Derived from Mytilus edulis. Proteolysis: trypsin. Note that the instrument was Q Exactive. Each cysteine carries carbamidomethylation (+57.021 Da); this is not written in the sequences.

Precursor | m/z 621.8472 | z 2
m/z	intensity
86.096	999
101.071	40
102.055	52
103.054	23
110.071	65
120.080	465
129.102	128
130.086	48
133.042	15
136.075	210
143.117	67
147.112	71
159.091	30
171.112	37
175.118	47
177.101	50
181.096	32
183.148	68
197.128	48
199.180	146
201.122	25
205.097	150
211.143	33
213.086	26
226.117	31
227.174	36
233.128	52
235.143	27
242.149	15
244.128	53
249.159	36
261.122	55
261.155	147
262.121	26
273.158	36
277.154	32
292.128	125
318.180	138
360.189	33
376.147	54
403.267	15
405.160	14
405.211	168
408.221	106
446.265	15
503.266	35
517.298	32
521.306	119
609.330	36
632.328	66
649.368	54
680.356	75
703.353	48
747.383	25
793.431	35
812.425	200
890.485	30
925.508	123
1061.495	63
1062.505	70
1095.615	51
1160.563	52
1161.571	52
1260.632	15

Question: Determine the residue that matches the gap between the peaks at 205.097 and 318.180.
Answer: The peaks are 113.083 apart, matching leucine or isoleucine (L/I) with residue mass 113.084.

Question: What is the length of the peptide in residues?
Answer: Its length is 10 residues.

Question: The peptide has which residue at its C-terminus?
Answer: K, that is, lysine.

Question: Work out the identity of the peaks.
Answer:
147.112 → y1 +K
261.155 → y2 +N
408.221 → y3 +F
521.306 → y4 +L
649.368 → y5 +Q
812.425 → y6 +Y
925.508 → y7 +I
1095.615 → y9 +GI
205.097 → b2 +FG
318.180 → b3 +I
129.102 → y1-H2O
130.086 → y1-NH3
244.128 → y2-NH3
177.101 → a2
143.117 → GI-CO internal
171.112 → GI internal
199.180 → II-CO internal
227.174 → II internal
242.149 → QL internal
249.159 → IY-CO internal
277.154 → IY internal
292.128 → YQ internal
405.211 → IYQ internal
86.096 → immonium L/I
101.071 → immonium Q
120.080 → immonium F
136.075 → immonium Y

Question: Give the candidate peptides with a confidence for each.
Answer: FGIIYQLFNK
Confidence: 0.99

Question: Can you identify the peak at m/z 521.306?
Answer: m/z 521.306 is assigned as y4, that is, the last 4 residues (LFNK), charge 1+.

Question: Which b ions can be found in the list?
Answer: b2 and b3.

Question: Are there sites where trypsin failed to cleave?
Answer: The peptide contains none.